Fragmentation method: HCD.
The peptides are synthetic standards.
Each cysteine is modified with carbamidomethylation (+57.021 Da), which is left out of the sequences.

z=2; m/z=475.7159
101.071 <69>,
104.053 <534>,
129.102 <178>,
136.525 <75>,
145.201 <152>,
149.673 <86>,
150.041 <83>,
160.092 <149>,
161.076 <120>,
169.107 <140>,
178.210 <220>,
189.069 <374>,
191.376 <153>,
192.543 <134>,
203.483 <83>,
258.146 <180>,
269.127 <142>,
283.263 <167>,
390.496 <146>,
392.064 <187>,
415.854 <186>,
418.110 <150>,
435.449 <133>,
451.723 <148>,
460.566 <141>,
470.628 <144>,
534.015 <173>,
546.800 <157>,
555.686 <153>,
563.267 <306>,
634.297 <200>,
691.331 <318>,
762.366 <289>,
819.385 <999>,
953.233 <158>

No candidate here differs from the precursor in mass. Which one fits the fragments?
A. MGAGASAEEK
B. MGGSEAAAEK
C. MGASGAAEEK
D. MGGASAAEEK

A (MGAGASAEEK).

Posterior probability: 99%
Explained peaks: 104.053 = immonium M | 129.102 = y1-H2O | 161.076 = a2 | 189.069 = b2 | 258.146 = y2-H2O | 563.267 = y5 | 634.297 = y6 | 691.331 = y7 | 762.366 = y8 | 819.385 = y9